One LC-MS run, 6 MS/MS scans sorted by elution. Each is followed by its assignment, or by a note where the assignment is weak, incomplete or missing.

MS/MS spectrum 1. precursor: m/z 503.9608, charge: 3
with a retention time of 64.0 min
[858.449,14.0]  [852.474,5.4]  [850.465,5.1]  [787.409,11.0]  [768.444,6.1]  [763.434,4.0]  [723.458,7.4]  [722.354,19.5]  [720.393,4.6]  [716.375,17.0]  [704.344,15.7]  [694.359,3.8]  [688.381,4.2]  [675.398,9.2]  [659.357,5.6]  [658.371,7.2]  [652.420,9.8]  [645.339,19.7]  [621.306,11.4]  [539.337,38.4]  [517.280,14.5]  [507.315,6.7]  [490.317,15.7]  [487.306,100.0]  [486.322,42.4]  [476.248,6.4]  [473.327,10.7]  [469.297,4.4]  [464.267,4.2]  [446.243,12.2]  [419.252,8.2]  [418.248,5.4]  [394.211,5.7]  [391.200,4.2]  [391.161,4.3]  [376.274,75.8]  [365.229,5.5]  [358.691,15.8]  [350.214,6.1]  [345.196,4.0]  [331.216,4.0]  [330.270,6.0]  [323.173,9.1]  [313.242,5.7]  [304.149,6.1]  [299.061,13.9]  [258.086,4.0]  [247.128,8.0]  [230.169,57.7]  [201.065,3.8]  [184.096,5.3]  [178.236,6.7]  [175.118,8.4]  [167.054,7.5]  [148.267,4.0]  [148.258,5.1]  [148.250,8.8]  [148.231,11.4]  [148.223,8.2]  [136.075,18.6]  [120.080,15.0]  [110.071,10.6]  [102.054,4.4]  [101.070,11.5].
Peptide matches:
- (+229.16)-TN(+0.98)AQAAALYK(+229.16) (0.99)
Labelled peaks: imm. Q 101.070, imm. Y 136.075, cleaved tag 230.169, b1 331.216, y1 376.274, a2 418.248, b2 446.243, b3 517.280, y2 539.337, b4 645.339, y3 652.420, a5 688.381, b5 716.375, y4 723.458, b6 787.409, b7 858.449

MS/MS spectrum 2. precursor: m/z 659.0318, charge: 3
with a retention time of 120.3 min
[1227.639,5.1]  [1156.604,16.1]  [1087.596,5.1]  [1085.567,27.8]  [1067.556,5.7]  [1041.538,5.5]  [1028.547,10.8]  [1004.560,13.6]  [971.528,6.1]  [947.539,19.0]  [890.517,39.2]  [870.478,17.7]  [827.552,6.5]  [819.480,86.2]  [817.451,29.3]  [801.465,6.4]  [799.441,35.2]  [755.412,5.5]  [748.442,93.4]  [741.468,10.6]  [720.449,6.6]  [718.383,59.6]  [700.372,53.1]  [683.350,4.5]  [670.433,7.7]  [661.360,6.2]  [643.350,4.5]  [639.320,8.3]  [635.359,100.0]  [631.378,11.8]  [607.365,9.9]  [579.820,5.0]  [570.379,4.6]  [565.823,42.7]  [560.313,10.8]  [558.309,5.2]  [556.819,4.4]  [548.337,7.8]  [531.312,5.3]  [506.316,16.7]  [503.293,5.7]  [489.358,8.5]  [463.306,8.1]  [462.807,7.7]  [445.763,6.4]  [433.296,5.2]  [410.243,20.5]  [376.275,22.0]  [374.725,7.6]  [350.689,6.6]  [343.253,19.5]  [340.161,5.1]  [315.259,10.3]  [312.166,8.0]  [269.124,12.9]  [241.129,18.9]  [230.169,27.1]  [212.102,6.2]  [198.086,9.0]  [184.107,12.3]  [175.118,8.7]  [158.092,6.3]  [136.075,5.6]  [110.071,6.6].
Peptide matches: unknown

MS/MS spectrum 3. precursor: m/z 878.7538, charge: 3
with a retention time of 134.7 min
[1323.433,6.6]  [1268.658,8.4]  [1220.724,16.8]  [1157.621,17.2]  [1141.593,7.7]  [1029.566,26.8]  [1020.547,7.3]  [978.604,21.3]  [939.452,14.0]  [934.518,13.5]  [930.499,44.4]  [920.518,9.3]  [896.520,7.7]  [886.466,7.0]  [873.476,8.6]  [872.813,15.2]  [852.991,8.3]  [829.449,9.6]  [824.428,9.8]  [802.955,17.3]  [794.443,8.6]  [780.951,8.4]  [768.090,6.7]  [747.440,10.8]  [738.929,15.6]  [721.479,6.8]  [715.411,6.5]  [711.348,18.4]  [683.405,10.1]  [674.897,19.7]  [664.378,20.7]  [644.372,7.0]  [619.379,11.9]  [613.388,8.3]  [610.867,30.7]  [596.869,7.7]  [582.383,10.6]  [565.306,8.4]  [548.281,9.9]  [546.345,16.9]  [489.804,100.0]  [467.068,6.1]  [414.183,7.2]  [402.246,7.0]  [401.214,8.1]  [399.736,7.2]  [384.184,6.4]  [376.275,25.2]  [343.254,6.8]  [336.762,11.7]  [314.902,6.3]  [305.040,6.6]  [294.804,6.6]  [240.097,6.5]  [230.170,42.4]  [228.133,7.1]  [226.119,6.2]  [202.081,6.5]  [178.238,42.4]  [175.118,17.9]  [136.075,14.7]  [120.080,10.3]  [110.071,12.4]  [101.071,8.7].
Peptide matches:
- SNLLHVPYGDGEGENLDIYFPER (0.90)
Labelled peaks: imm. H 110.071, imm. F 120.080, imm. Y 136.075, y1 175.118, b2 202.081, y3-NH3 384.184, y3 401.214, y4 548.281, b5 565.306, b6 664.378, y5 711.348, y6 824.428, y7 939.452

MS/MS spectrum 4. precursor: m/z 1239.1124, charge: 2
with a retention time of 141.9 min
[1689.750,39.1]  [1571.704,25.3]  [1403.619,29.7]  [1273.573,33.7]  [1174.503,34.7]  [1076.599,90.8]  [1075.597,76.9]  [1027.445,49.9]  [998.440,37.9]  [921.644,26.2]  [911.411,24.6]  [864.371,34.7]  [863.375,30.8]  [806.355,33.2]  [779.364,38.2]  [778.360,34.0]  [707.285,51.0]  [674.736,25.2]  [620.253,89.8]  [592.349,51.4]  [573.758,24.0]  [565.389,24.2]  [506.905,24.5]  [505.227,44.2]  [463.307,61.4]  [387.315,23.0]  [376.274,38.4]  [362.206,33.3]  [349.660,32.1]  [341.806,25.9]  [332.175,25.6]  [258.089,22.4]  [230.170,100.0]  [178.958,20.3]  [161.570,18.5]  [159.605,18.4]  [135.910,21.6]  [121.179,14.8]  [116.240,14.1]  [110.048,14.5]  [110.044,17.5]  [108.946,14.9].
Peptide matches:
- (+229.16)-C(+57.02)DDSVGYFVEPC(+57.02)IIESK(+229.16) via the M+1 peak (0.99)
Labelled peaks: cleaved tag 230.170, a1 362.206, y1 376.274, y2 463.307, b2 505.227, y3 592.349, b3 620.253, b4 707.285, a5 778.360, a5 isotope 779.364, b5 806.355, b6 863.375, b6 isotope 864.371, y7 1075.597, y7 isotope 1076.599

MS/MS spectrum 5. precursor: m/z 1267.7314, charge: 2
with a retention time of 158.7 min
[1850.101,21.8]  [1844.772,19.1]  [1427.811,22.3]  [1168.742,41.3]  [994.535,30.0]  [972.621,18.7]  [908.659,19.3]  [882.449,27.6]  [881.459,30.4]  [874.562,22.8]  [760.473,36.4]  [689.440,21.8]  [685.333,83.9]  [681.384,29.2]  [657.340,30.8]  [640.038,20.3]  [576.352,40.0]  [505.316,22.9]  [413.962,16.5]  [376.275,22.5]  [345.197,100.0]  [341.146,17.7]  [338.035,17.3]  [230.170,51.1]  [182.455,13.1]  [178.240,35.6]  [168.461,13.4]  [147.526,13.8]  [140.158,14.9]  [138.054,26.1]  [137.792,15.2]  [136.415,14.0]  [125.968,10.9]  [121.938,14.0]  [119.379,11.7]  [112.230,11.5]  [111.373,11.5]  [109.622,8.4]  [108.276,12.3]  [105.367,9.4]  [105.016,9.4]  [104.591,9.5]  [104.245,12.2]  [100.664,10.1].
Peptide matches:
- (+229.16)-DPNEPVLLEEPVVLALAEK(+229.16) via the M+1 peak (0.99)
Labelled peaks: cleaved tag 230.170, int PNE 341.146, b1 345.197, y1 376.275, y2 505.316, y3 576.352, a4 657.340, int PVLLEE 681.384, b4 685.333, y4 689.440, y5 760.473, b6 881.459, y7 972.621, b7 994.535, y9 1168.742

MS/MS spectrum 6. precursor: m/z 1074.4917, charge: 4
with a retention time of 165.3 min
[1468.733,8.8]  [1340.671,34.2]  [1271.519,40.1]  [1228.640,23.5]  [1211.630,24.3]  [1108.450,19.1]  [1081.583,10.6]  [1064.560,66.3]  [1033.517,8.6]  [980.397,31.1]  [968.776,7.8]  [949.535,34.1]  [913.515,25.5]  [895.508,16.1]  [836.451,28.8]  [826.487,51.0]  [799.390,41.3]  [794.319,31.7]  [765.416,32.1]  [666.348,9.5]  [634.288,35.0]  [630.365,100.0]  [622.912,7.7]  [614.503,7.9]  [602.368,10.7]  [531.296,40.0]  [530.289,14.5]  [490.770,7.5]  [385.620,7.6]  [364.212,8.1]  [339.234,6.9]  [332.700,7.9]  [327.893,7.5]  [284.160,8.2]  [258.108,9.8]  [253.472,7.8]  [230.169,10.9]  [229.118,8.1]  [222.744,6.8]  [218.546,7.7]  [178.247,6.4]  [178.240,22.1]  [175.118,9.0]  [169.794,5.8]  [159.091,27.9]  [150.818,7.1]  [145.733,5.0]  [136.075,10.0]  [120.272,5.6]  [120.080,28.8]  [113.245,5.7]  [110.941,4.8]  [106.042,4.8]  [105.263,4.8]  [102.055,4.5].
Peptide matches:
- (+229.16)-ATEVPVSWESFNNGDC(+57.02)FILDLGNDIYQWC(+57.02)GSNSNR via the M+1 peak (0.85)
Labelled peaks: imm. E 102.055, imm. F 120.080, imm. Y 136.075, imm. W 159.091, y1 175.118, int EV 229.118, cleaved tag 230.169, int PVS 284.160, b3 531.296, a4 602.368, b4 630.365, y6 634.288, y7 794.319, b6 826.487, b7-H2O 895.508, b7 913.515, y8 980.397, b8-H2O 1081.583, y9 1108.450, b9 1228.640, y10 1271.519

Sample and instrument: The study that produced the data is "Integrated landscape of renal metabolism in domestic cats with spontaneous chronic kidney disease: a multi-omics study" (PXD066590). Derived from Felis catus. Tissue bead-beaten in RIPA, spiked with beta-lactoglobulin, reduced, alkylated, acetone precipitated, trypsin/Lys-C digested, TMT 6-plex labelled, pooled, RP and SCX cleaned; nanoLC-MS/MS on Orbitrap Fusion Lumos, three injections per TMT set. Recorded for this sample: material: kidney cortex. The protease here was trypsin. Mass spectrometer: Orbitrap Fusion Lumos.